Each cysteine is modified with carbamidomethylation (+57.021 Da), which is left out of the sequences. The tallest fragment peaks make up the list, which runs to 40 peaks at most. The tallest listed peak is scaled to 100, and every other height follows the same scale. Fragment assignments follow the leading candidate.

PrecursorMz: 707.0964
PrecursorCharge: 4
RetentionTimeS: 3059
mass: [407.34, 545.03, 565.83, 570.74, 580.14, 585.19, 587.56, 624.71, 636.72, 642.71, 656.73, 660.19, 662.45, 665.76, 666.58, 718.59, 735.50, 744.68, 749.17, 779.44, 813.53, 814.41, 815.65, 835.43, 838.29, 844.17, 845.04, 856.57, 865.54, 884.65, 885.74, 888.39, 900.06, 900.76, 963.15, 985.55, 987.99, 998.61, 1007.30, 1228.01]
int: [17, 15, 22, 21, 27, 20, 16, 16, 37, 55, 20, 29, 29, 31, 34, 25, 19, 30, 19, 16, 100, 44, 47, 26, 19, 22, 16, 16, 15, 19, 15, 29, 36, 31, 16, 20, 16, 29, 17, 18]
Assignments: y7 at 813.53, y7(2+) at 407.34, y8 +A at 884.65, y9 +T at 985.55, y14(2+) at 779.44, y15(2+) +E at 844.17, y17(3+) +TH at 642.71, y24(3+) at 900.06, b15(2+) at 856.57, b18(2+) +ETA at 1007.30, b5-17 at 585.19, y7 13C at 814.41
Candidates:
- KSEEQIGETHETTKLETAPESHSEK	probable
Formula: C117H189N33O48
Monoisotopic mass: 2824.3363 Da
Precursor mass error: +7.1 ppm
Explained intensity: 36%
Organism: Bos taurus

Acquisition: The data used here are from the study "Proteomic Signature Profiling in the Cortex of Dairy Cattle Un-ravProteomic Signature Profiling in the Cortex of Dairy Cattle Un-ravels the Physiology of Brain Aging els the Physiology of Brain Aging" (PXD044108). Taxonomy: Bos taurus. Recorded for this sample: material: brain cortex; health: healthy; treatment: adult (7-12 years). Proteolysis was carried out with trypsin. Acquisition: CID on LTQ Orbitrap. Fragments were measured at unit resolution, so match them within 0.5 m/z.